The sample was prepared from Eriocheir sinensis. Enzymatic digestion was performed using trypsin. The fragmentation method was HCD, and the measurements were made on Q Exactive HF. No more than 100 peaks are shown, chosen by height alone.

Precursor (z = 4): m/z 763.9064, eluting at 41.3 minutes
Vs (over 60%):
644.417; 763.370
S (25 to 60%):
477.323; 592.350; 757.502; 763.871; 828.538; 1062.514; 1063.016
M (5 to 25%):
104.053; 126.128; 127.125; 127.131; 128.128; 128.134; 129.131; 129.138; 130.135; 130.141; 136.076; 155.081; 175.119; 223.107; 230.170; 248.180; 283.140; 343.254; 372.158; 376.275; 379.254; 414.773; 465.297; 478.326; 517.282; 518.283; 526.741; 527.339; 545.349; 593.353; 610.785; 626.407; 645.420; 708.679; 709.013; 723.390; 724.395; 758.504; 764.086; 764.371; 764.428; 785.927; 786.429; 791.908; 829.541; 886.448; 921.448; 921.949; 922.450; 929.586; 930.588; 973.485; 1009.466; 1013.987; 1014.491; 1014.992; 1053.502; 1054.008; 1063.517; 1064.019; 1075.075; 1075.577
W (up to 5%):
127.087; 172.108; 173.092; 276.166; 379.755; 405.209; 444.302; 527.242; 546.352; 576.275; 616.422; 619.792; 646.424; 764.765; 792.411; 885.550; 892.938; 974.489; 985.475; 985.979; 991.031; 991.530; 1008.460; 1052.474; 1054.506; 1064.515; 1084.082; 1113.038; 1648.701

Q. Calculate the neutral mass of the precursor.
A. In daltons, 3051.596, from (m/z − 1.00728) × 4.

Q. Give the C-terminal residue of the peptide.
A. Lysine (K).

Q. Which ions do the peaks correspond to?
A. [(376.28, "y1 +K(tmt)"), (477.32, "y2 +T"), (592.35, "y3 +D"), (723.39, "y4 +M"), (886.45, "y5 +Y"), (973.49, "y6 +S"), (791.91, "y11++"), (892.94, "y13++ +SD"), (921.45, "y14++ +G"), (985.48, "y15++ +Q"), (1013.99, "y16++ +G"), (1062.51, "y17++ +P"), (708.68, "y17+++"), (1113.04, "y18++ +T"), (343.25, "b1 +(tmt)-I"), (444.30, "b2 +T"), (545.35, "b3 +T"), (644.42, "b4 +V"), (757.50, "b5 +I"), (828.54, "b6 +A"), (929.59, "b7 +T"), (991.03, "b17++"), (1084.08, "b19++ +VS"), (1053.50, "y17-H2O++"), (1054.01, "y17-NH3++"), (527.34, "b3-H2O"), (626.41, "b4-H2O"), (1075.08, "b19-H2O++"), (616.42, "a4"), (127.09, "int(PG-CO)"), (155.08, "int(PG)"), (173.09, "int(AT)"), (283.14, "int(PGQ)"), (104.05, "Imm-M"), (136.08, "Imm-Y"), (230.17, "tag ion"), (126.13, "tag reporter"), (127.13, "tag reporter"), (127.13, "tag reporter"), (128.13, "tag reporter"), (128.13, "tag reporter"), (129.13, "tag reporter"), (129.14, "tag reporter"), (130.14, "tag reporter"), (130.14, "tag reporter"), (478.33, "y2 isotope"), (546.35, "b3 isotope"), (593.35, "y3 isotope"), (645.42, "b4 isotope"), (646.42, "b4 2nd isotope"), (709.01, "y17+++ isotope"), (724.40, "y4 isotope"), (758.50, "b5 isotope"), (792.41, "y11++ isotope"), (829.54, "b6 isotope"), (921.95, "y14++ isotope"), (922.45, "y14++ 2nd isotope"), (930.59, "b7 isotope"), (974.49, "y6 isotope"), (985.98, "y15++ isotope"), (991.53, "b17++ isotope"), (1014.49, "y16++ isotope"), (1014.99, "y16++ 2nd isotope"), (1054.51, "y17-NH3++ isotope"), (1063.02, "y17++ isotope"), (1063.52, "y17++ 2nd isotope"), (1064.02, "y17++ 3rd isotope"), (1075.58, "b19-H2O++ isotope")]

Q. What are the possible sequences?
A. (tmt)-ITTVIATPGQGSDRPQEVSYMDTK(tmt) [secure]